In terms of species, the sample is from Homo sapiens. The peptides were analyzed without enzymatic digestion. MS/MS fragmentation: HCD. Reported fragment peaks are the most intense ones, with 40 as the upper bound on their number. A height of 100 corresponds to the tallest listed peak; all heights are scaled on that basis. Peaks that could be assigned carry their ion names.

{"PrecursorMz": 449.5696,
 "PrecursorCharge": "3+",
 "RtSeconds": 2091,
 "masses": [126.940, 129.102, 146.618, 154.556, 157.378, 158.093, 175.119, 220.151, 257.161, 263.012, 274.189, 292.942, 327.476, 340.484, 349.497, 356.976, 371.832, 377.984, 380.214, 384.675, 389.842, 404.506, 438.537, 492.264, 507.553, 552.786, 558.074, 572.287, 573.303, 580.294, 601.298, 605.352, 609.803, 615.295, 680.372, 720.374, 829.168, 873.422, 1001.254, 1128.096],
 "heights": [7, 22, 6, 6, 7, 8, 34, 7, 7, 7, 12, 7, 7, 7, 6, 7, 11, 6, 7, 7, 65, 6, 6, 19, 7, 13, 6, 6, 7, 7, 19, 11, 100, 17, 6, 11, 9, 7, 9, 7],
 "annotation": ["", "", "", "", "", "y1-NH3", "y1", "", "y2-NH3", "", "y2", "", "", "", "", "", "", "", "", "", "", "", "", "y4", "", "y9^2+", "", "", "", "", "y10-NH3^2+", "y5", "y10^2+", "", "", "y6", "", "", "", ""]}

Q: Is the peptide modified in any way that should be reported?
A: The answer is no.

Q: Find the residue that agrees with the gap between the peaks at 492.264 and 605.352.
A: The peaks are 113.088 apart, matching leucine or isoleucine (L/I) with residue mass 113.084.

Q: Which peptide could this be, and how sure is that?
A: KNNNRDLSMVR (high, 99%)

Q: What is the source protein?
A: Calcium load-activated calcium channel (TMCO1, Q9UM00), residues 128 to 138.

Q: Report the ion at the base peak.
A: The peak at m/z 609.803 belongs to y10^2+, i.e. the last 10 residues (NNNRDLSMVR), charge 2+.